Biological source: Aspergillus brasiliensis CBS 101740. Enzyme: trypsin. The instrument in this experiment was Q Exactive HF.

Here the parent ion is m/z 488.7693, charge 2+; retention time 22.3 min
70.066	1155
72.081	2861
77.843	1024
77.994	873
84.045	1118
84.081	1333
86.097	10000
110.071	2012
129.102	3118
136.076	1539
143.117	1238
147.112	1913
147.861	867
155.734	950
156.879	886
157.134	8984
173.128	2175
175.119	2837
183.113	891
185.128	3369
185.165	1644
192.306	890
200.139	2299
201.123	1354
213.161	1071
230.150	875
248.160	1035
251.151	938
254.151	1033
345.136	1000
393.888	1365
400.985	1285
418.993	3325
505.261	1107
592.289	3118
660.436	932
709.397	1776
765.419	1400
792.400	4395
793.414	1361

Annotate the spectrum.
147.112 is y1 +K | 248.160 is y2 +T | 505.261 is y5 +GAE | 592.289 is y6 +S | 792.400 is y8 +SI | 185.128 is b2 +AL | 129.102 is y1-H2O | 230.150 is y2-H2O | 254.151 is b3-H2O | 157.134 is a2 | 173.128 is internal LS-CO | 183.113 is internal LS-H2O | 201.123 is internal LS | 84.045 is Imm-E-H2O | 84.081 is Imm-K-NH3 | 86.097 is Imm-L/I

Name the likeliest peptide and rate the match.
ALSISGAETK, 99%

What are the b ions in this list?
b2.